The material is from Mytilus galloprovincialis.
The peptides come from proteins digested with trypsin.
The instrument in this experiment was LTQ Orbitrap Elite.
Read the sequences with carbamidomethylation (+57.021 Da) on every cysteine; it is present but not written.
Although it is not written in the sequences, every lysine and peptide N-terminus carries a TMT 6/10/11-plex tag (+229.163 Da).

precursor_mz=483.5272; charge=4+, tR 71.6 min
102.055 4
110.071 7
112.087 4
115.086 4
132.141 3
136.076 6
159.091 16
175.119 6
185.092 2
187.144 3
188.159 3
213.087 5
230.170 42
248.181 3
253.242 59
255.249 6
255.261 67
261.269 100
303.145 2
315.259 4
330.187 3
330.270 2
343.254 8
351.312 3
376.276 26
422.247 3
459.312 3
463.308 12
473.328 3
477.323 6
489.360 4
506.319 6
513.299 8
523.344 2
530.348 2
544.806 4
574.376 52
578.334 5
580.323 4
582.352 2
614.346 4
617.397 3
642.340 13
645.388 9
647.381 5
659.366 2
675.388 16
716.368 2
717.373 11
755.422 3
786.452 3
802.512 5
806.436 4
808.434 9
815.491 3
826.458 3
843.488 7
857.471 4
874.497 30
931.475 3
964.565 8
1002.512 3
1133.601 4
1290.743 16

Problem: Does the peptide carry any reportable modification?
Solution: The answer is no.

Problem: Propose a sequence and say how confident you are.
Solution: RSGELAWARPDSK, 99%

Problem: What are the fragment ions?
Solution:
376.276,y1
463.308,y2
578.334,y3
675.388,y4
544.806,y7++
580.323,y8++
659.366,b4
330.187,b4++
843.488,b6
422.247,b6++
513.299,b3-NH3
642.340,b4-NH3
755.422,b5-NH3
826.458,b6-NH3
815.491,a6
102.055,imm E
112.087,imm R-NH3
159.091,imm W
230.170,tag ion

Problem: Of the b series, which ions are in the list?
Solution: b4 and b6.

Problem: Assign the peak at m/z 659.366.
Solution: m/z 659.366 represents b4, namely the first 4 residues (RSGE), charge 1+.

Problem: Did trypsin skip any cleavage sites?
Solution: The number of missed sites is 1: after R1.